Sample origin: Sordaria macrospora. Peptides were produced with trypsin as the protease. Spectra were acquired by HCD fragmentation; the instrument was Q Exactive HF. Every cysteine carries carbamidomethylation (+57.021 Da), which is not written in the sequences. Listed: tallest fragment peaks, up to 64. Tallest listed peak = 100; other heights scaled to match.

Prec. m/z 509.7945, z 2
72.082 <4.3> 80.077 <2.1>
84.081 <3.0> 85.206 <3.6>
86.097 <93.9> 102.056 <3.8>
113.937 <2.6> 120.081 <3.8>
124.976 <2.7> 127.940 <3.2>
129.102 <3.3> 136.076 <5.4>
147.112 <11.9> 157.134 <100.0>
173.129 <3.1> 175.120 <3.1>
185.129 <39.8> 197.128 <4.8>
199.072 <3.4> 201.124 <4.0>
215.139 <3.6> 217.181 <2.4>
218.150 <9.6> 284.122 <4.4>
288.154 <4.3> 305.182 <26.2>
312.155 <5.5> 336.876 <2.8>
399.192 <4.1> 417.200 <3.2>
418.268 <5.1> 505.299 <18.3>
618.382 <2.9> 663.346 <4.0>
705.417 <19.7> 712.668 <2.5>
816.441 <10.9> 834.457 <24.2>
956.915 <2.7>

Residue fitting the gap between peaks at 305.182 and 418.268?
Observed 113.086, residue mass 113.084, matched to leucine or isoleucine (L/I).

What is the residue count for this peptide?
10 residues long.

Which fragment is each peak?
147.112 y_1 +K; 218.150 y_2 +A; 305.182 y_3 +S; 418.268 y_4 +I; 505.299 y_5 +S; 618.382 y_6 +L; 705.417 y_7 +S; 834.457 y_8 +E; 185.129 b_2 +AL; 129.102 y_1-H2O; 201.124 y_2-NH3; 288.154 y_3-NH3; 816.441 y_8-H2O; 157.134 a_2; 417.200 int. ESLS; 84.081 Imm-K-NH3; 86.097 Imm-L/I; 102.056 Imm-E

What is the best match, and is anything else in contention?
1. ALESLSISAK | confident, 99%

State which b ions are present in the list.
b2.

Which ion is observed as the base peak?
The signal at m/z 157.134 corresponds to a_2, namely the first 2 residues (AL), charge 1+, minus CO.

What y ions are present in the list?
y1, y2, y3, y4, y5, y6, y7 and y8.